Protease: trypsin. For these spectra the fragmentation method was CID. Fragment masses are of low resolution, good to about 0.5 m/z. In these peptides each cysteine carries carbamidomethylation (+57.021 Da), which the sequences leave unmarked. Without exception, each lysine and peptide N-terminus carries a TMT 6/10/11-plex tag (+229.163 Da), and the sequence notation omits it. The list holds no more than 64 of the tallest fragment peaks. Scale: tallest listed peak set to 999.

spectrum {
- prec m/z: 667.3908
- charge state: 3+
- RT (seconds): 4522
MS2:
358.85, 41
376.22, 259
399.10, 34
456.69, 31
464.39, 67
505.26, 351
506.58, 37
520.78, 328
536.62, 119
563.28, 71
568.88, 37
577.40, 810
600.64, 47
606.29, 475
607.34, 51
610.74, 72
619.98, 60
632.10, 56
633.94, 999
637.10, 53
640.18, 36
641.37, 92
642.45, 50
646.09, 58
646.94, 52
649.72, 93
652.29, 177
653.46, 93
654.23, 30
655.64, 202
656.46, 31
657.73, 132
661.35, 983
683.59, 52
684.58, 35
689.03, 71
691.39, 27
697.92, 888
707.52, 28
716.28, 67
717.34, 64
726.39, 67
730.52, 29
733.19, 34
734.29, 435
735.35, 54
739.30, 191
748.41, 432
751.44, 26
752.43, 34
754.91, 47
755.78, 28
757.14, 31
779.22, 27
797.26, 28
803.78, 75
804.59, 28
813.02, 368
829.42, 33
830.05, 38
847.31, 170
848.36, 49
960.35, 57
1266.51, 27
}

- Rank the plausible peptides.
  VFHIANELLQTEK
Estimated confidence: 0.99

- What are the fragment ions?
  376.22 [y(1)], 505.26 [y(2)], 606.29 [y(3)], 734.29 [y(4)], 847.31 [y(5)], 726.39 [b(4)], 520.78 [b(7) 2+], 577.40 [b(8) 2+], 633.94 [b(9) 2+], 697.92 [b(10) 2+], 748.41 [b(11) 2+], 813.02 [b(12) 2+], 829.42 [y(5)-H2O], 739.30 [b(11)-H2O 2+], 661.35 [prec-H2O 3+], 607.34 [y(3) isotope], 735.35 [y(4) isotope], 848.36 [y(5) isotope]

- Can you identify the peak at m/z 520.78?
  The ion at m/z 520.78 is b(7) 2+, corresponding to the first 7 residues (VFHIANE), charge 2+.

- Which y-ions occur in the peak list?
  y1, y2, y3, y4 and y5.